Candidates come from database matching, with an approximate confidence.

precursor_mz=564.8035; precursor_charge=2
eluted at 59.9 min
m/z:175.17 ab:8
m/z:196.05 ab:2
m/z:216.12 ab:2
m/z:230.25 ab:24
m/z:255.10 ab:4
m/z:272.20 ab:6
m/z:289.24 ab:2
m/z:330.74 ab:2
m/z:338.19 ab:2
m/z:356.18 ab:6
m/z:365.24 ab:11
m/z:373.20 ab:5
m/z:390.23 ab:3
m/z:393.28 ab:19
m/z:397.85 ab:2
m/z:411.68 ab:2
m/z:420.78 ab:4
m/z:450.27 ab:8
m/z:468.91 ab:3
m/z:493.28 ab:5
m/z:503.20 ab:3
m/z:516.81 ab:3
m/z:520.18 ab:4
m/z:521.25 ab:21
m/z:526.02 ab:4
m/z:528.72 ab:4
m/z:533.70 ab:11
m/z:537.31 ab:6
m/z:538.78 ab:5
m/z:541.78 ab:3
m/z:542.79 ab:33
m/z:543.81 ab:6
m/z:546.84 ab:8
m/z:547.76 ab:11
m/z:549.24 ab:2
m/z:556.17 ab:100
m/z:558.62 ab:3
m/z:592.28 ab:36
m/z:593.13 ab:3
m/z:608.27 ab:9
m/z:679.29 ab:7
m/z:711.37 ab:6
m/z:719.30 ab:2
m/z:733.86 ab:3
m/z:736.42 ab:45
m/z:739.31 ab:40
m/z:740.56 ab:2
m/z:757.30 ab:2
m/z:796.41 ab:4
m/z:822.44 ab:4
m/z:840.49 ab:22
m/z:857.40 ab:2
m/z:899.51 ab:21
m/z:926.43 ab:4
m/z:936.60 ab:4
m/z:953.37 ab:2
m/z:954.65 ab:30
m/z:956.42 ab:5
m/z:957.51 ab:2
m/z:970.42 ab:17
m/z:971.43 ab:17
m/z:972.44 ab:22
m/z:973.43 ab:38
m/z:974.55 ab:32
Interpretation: [TMT6plex]-YGAAFTNR
ID confidence: firm, 99%
Close rivals: none
Modified residues: a TMT 6/10/11-plex tag on the N-terminus; Theoretical neutral mass: 1127.5926 Da; Error: -0.2 ppm; Share of listed intensity explained: 55%; Neutral mass: 1127.592 Da
What each peak is: 556.17 = prec-H2O 2+; 736.42 = y7; 739.31 = b5; 592.28 = b4; 954.65 = b7; 840.49 = b6; 521.25 = b3; 393.28 = b1; 365.24 = a1; 608.27 = y5; 450.27 = b2; 175.17 = y1; 679.29 = y6; 272.20 = y2-NH3; 537.31 = y4; 373.20 = y3-NH3; 493.28 = a3; 936.60 = b7-H2O; 822.44 = b6-H2O; 520.18 = y4-NH3; 390.23 = y3; 593.13 = b4 isotope; 503.20 = b3-H2O; 289.24 = y2

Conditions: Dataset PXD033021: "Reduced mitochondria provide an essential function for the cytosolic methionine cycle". Species sampled: Paratrimastix pyriformis. Sample conditions: material: cells; tmt channels: differential centrifugation subcellular fractions (LOPIT). Digestion: trypsin. The instrument was Orbitrap Fusion, and the fragmentation method was CID. MS2 resolution: low (0.5 m/z tolerance).